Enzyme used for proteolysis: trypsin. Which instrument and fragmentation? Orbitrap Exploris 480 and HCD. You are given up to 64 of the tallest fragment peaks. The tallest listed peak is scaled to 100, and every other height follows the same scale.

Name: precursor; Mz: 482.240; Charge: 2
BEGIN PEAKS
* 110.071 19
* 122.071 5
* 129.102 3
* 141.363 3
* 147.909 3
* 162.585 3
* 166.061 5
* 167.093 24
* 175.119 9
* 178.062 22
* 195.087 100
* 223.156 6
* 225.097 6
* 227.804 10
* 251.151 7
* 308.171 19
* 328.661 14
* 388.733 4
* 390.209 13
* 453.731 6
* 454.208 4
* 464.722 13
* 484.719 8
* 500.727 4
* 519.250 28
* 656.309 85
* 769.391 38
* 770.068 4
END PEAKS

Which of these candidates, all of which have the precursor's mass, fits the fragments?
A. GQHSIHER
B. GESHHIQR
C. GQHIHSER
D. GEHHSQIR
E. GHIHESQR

E

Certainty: high, 99%
Identified fragments: {"110.07": "H immonium", "167.09": "a2", "175.12": "y1", "195.09": "b2", "223.16": "int(HI-CO)", "251.15": "int(HI)", "308.17": "b3", "328.66": "y5++", "390.21": "y3", "453.73": "y7++", "519.25": "y4", "656.31": "y5", "769.39": "y6"}